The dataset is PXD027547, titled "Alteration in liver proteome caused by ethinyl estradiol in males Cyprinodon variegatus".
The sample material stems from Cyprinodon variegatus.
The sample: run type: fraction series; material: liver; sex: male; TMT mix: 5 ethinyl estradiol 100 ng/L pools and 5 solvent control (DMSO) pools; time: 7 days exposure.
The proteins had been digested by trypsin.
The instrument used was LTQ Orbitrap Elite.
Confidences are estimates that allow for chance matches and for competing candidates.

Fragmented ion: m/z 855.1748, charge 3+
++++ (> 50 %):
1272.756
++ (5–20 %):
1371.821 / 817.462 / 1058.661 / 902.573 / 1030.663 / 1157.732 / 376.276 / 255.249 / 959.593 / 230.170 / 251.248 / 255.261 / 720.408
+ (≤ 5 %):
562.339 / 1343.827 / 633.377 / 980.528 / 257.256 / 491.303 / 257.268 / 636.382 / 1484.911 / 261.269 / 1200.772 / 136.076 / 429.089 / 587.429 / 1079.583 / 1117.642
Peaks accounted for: b8 = 1272.756; b9 = 1371.821; y6 = 817.462; b6 = 1058.661; b4 = 902.573; a6 = 1030.663; b7 = 1157.732; y1 = 376.276; b5 = 959.593; intact tag = 230.170; y5 = 720.408; y3 = 562.339; a9 = 1343.827; y4 = 633.377; y7 = 980.528; y2 = 491.303; b10 = 1484.911; Y immonium = 136.076; b1 = 587.429
Interpretation: [TMT6plex]-K[TMT6plex]VTDGVVDVIVYPSAADK[TMT6plex] (prob. 99%)
PTMs: a TMT 6/10/11-plex tag on the N-terminus, a TMT 6/10/11-plex tag on K1 and a TMT 6/10/11-plex tag on K18; Chemical formula: C108[13C]12H198N23[15N]3O34; Error: +5.8 ppm; Share of listed intensity explained: 87%; Protein: APOBEC1 complementation factor (A0A3Q2CSH6); Location: 159-176; Species: Cyprinodon variegatus; Measured neutral mass: 2562.503 Da; Stretches of unproven order: V2-D4